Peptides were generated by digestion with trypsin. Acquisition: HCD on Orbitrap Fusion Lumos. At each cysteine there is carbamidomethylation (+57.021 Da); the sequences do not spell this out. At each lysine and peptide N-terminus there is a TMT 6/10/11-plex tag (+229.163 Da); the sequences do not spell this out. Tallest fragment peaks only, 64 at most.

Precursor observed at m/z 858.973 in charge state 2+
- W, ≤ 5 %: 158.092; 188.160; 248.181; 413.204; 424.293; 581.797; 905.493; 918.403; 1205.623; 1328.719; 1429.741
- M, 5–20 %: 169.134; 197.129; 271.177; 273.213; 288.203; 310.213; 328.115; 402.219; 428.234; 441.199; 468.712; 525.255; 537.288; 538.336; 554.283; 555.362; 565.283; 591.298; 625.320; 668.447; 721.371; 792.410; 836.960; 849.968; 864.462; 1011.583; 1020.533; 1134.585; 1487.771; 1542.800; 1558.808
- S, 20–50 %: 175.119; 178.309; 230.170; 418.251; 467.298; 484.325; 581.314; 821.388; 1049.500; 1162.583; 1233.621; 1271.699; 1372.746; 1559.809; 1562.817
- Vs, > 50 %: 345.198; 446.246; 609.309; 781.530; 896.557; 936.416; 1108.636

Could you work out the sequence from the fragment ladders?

The precursor appears at m/z 858.973 with charge 2+; its neutral mass is 1715.931 Da.

The y-ion series, read from the C-terminus, with a start of 19.018 (water plus a proton):
y1 175.119: +156.101 = R
y2 288.203: +113.084 = L/I
y4 484.325: +196.122 = a gap, perhaps P + V
y5 555.362: +71.037 = A
y6 668.447: +113.085 = L/I
y7 781.530: +113.083 = L/I
y8 896.557: +115.027 = D
y9 1011.583: +115.026 = D
y10 1108.636: +97.053 = P
y11 1271.699: +163.063 = Y
y12 1372.746: +101.047 = T
What is left from the last y ion to MH+: 344.19 = D with the terminal +229.16

b ions read from the N-terminal end; the starting point is a proton (1.007):
b1 345.198: +344.191 = D with the terminal +229.16
b2 446.246: +101.048 = T
b3 609.309: +163.063 = Y
b5 821.388: +212.079 = a gap, perhaps D + P
b6 936.416: +115.028 = D
b7 1049.500: +113.084 = L/I
b8 1162.583: +113.083 = L/I
b9 1233.621: +71.038 = A
b11 1429.741: +196.120 = a gap, perhaps P + V
Last b -> MH+ - H2O (whole peptide): 269.19 = a gap, perhaps L/I + R

Together the steps give DTYPDDLLA(196.120 Da)LR, with each open stretch written as its mass. Mass does not tell L from I, so L stands for either.

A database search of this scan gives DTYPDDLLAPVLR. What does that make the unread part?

196.120 Da is PV, whose residues add up to 196.121.
Calculated mass 1715.930 Da; observed 1715.931 Da.

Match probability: 0.99
Fragment matches:
ion	m/z
y1	175.12
y2	288.20
y4	484.33
y5	555.36
y6	668.45
y7	781.53
y8	896.56
y9	1011.58
y10	1108.64
y11	1271.70
y12	1372.75
b1	345.20
b2	446.25
b3	609.31
b5	821.39
b6	936.42
b7	1049.50
b8	1162.58
b9	1233.62
b11	1429.74
y1-NH3	158.09
y2-NH3	271.18
y4-NH3	467.30
y5-NH3	538.34
b2-H2O	428.23
b3-H2O	591.30
b6-H2O	918.40
a2	418.25
a3	581.31
a8	1134.59
a9	1205.62
precursor-H2O++	849.97
internal-PV-CO	169.13
internal-PV	197.13
internal-PVL	310.21
internal-PDD	328.12
internal-PDDL	441.20
internal-PDDLL	554.28
internal-PDDLLA	625.32
tag ion	230.17